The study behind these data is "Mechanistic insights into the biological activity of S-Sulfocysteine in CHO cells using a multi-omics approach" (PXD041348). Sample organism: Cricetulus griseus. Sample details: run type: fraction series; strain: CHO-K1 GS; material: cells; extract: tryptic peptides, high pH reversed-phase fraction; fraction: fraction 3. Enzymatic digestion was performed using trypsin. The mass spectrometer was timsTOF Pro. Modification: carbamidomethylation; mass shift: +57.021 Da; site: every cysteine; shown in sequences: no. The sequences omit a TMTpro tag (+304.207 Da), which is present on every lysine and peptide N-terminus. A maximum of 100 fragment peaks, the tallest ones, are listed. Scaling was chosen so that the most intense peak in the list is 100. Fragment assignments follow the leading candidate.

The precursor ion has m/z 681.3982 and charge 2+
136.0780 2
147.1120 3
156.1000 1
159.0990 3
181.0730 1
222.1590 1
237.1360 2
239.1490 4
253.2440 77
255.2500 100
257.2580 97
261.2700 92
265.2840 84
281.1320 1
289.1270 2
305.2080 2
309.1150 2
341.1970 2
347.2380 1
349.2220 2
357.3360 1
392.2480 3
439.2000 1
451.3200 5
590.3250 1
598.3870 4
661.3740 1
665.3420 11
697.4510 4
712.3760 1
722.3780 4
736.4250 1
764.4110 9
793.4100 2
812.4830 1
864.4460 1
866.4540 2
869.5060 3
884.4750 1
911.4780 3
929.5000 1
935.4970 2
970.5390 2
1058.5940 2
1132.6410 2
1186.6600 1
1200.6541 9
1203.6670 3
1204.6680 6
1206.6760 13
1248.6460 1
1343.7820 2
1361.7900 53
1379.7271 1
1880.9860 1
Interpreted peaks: 392.25 -> b1, 451.32 -> y1, 598.39 -> y2, 665.34 -> b4, 697.45 -> y3, 764.41 -> b5, 812.48 -> y4, 869.51 -> y5, 911.48 -> b6, 1361.79 -> parent
Peptide: STGDVFK
Certainty: 90%
Modifications: only the fixed ones | Elemental formula: C49[13C]14H102N10[15N]4O18 | Monoisotopic mass: 1360.7848 Da | Intensity explained: 15% | Backbone bonds with an ion: 6 of 6 | Order taken from the database: none